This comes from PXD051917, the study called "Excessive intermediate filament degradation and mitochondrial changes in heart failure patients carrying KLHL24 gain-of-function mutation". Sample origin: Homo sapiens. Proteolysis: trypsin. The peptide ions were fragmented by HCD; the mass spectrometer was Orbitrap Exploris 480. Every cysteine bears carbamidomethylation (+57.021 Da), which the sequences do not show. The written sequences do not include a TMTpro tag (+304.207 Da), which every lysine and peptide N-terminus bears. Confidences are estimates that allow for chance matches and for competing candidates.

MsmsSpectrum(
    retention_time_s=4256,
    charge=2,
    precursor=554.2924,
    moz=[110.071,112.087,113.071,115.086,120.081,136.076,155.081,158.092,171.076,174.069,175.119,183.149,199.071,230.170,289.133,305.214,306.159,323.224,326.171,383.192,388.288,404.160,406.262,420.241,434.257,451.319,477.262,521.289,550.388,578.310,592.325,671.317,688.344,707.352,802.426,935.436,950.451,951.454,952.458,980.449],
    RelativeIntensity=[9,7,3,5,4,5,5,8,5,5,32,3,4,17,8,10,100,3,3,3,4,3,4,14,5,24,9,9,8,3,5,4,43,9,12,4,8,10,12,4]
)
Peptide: DGPLDMR 0.95
Calculated mass: 1106.5715 Da
Error: -1.1 ppm
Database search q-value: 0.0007
Organism: Homo sapiens
Observed mass: 1106.570 Da
Order not shown by the fragments: P3-D5
Peak annotations: Imm-R-17 (112.087), int GP (155.081), y_1-17 (158.092), y_1 (175.119), y_2-17 (289.133), tag ion (305.214), y_2 (306.159), int PLD (326.171), int GPLD (383.192), y_3-17 (404.160), b_1 (420.241), b_2 (477.262), y_6-17 (671.317), y_6 (688.344), b_5 (802.426)